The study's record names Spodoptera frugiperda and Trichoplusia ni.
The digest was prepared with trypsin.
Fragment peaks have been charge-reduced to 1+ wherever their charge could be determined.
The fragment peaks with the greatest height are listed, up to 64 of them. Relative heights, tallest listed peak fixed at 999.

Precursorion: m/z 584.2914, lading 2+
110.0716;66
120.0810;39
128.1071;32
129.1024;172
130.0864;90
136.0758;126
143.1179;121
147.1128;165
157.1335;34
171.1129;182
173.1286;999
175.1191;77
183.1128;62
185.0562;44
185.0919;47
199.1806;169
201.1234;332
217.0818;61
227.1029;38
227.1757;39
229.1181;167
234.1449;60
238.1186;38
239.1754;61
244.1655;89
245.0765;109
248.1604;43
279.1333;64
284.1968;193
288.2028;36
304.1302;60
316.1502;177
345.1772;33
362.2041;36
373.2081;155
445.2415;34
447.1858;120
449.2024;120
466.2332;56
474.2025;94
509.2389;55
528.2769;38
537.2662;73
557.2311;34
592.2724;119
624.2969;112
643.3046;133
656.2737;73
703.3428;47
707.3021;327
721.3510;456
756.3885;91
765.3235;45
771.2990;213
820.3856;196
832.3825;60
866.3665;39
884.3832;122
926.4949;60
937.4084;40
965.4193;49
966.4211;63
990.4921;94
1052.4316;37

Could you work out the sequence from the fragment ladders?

The neutral mass of the precursor (m/z 584.2914, 2+) is 1166.568 Da.

y ladder (C-terminus first), start = water + proton (19.018):
y1 147.1128: +128.0950 = K
y2 234.1449: +87.0321 = S
y3 362.2041: +128.0592 = Q
y4 509.2389: +147.0348 = M(+15.99)
y5 656.2737: +147.0348 = M(+15.99)
y6 771.2990: +115.0253 = D
y7 884.3832: +113.0842 = L/I
From: last y ion; to: whole peptide (MH+); difference: 283.19 = a gap of unknown composition

Start at 1.007 (a proton) and follow the b series from the N-terminus:
b2 171.1129: +170.1056 = a gap that fits A + V, or G + L/I (order open)
b3 284.1968: +113.0839 = L/I

Combined: (170.1056 Da)LLDM(+15.99)M(+15.99)QSK. These steps give only the mass of each gap. Read L as L or I.

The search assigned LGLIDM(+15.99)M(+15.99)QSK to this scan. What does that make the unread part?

170.1056 Da is LG, whose residues add up to 170.106.
Calculated mass 1166.568 Da; observed 1166.568 Da.

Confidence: very strong
Matched peaks:
129.1024 y1-H2O
130.0864 y1-NH3
143.1179 a2
147.1128 y1
171.1129 b2
234.1449 y2
284.1968 b3
345.1772 y3-NH3
362.2041 y3
445.2415 y4-CH4SO
509.2389 y4
592.2724 y5-CH4SO
656.2737 y5
707.3021 y6-CH4SO
771.2990 y6
820.3856 y7-CH4SO
866.3665 y7-H2O
884.3832 y7
990.4921 y9-CH4SO